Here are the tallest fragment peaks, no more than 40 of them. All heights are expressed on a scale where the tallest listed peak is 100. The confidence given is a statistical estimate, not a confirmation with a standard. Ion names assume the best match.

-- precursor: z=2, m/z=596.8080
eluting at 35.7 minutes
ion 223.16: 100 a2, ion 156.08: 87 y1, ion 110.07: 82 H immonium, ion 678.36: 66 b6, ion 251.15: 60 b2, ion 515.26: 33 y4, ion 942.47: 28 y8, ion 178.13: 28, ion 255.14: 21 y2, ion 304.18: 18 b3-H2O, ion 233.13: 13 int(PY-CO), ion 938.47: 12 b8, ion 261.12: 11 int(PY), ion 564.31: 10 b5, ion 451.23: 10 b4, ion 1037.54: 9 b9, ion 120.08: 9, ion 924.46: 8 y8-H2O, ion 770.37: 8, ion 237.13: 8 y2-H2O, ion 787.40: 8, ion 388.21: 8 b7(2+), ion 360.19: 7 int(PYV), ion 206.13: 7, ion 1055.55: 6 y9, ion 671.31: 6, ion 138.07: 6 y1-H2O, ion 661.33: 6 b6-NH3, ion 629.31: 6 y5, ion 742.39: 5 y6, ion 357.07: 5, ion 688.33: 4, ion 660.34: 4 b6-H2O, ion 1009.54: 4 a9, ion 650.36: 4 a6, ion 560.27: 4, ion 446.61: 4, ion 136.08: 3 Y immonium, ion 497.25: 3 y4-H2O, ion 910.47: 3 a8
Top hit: HIAELNPYVH (high, 99%)
Chemical formula: C55H81N15O15
Share of listed intensity explained: 89%
From protein: Ubiquitin-like modifier-activating enzyme 6 (UBA6, A0AVT1)
Position in protein: 125-134
Protein's organism: Homo sapiens
Observed mass: 1191.601 Da
Order taken from the database: A3-E4

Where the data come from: This one is from Homo sapiens. Which fragmentation method? HCD.